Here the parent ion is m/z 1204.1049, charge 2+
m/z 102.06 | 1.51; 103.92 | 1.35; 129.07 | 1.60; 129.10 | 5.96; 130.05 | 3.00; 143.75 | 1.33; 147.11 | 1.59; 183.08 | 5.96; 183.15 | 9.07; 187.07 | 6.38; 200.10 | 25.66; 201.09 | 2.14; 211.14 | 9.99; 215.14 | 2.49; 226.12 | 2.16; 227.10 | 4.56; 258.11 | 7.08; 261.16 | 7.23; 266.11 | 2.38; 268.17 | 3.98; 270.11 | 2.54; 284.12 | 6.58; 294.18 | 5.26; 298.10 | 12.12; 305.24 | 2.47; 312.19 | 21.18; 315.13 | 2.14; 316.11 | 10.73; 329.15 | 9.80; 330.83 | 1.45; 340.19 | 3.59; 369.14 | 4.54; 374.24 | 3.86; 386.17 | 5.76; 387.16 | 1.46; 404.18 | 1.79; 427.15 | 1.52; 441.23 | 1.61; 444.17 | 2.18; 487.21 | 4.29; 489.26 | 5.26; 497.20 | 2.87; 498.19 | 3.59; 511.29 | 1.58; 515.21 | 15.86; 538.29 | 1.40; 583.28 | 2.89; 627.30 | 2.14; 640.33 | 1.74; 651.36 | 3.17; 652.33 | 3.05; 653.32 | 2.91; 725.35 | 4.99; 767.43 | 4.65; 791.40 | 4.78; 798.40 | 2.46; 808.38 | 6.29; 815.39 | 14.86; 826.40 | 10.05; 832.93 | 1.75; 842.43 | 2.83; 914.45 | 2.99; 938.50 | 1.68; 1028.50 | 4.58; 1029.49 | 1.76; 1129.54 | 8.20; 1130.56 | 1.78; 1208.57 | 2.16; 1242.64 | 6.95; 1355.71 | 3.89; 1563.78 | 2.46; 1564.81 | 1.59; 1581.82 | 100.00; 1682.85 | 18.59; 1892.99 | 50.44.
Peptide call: AQEGEPLTPELLTNVYYDLNK - secure
Modifications: none; Chemical formula: C108H167N25O37; Matched intensity: 88%; Bonds covered: 17 of 20; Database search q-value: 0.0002; Protein: Oligopeptidase PepF (pepF, O31605); Position in protein: 540-560; Neutral mass: 2406.195 Da
Annotated peaks: 102.06 imm. E | 129.10 y1-H2O | 147.11 y1 | 183.08 b2-NH3 | 183.15 PL-CO internal | 187.07 EG internal | 200.10 b2 | 211.14 PL internal | 215.14 LT internal | 227.10 EP internal | 258.11 QE internal | 261.16 y2 | 266.11 GEP-H2O internal | 284.12 GEP internal | 294.18 PLT-H2O internal | 298.10 EGE-H2O internal | 312.19 PLT internal | 315.13 QEG internal | 316.11 EGE internal | 329.15 b3 | 340.19 EPL internal | 369.14 b4-NH3 | 374.24 y3 | 386.17 b4 | 487.21 a5 | 489.26 y4 | 497.20 b5-H2O | 498.19 b5-NH3 | 515.21 b5 | 652.33 y5 | 725.35 b7 | 791.40 y13++ | 798.40 a8 | 808.38 b8-H2O | 815.39 y6 | 826.40 b8 | 832.93 y14-H2O++ | 914.45 y7 | 938.50 y16-NH3++ | 1028.50 y8 | 1129.54 y9 | 1242.64 y10 | 1355.71 y11 | 1564.81 y13-NH3 | 1581.82 y13 | 1682.85 y14 | 1892.99 y16

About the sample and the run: Sample: Bacillus subtilis subsp. subtilis str. 168. Sample conditions: strain: 168. enzyme=trypsin. Acquired on Q Exactive.